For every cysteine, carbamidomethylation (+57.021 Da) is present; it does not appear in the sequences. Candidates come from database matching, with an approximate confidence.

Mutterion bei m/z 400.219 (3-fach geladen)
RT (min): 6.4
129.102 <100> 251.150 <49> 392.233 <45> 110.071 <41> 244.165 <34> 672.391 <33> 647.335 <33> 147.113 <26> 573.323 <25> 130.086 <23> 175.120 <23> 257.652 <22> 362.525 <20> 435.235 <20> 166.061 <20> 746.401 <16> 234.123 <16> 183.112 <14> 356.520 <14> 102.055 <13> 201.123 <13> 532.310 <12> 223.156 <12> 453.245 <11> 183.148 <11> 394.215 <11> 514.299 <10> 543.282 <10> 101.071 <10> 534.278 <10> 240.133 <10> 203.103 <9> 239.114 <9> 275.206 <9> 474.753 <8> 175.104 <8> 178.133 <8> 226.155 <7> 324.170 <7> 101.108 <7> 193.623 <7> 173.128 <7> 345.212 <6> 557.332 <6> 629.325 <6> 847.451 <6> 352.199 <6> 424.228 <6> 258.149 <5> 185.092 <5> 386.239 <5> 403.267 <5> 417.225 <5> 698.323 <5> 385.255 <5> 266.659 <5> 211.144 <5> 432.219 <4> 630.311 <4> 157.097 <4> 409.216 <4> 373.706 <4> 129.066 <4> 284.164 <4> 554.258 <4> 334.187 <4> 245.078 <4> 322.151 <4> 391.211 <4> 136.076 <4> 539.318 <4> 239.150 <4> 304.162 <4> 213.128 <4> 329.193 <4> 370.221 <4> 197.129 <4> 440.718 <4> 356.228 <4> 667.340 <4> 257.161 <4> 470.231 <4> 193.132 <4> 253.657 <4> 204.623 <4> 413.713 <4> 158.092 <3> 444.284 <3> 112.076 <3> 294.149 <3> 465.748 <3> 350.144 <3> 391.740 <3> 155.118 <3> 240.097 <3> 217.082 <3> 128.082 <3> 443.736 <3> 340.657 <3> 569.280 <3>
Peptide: LHTTVDEQKK
Reliability: very strong
Mods: none; Molecular formula: C51H87N15O18; Monoisotopic mass: 1197.6354 Da; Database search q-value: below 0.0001; Precursor neutral mass: 1197.635 Da
Ion assignments:
129.102 → y1-H2O
251.150 → b2
110.071 → immonium H
647.335 → y5
147.113 → y1
130.086 → y1-NH3
257.652 → y4-H2O²⁺
362.525 → y9³⁺
435.235 → b4-H2O
746.401 → y6
102.055 → immonium E
532.310 → y4
223.156 → a2
453.245 → b4
394.215 → parent-H2O³⁺
514.299 → y4-H2O
543.282 → y9²⁺
101.071 → immonium Q
534.278 → y9-H2O²⁺
275.206 → y2
474.753 → y8²⁺
324.170 → y5²⁺
101.108 → immonium K
193.623 → y3-NH3²⁺
629.325 → y5-H2O
847.451 → y7
352.199 → b3
424.228 → y7²⁺
386.239 → y3-NH3
403.267 → y3
385.255 → y3-H2O
266.659 → y4²⁺
630.311 → y5-NH3
373.706 → y6²⁺
334.187 → b3-H2O
667.340 → b6
465.748 → y8-H2O²⁺

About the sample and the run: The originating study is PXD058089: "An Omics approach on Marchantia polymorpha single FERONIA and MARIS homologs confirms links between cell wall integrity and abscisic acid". Species sampled: Marchantia polymorpha. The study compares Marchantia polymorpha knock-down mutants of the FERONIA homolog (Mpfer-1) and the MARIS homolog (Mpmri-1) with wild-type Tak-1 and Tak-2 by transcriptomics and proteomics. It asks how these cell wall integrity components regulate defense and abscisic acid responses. Sample details: run type: fraction series; material: thallus with rhizoids; pooled conditions: Tak-1, Tak-2, Mpfer-1, Mpmri-1; extract: strong cation exchange fractionation; fraction: SCX fraction 8. The protease here was trypsin. How were the spectra acquired? On Q Exactive Plus, using HCD.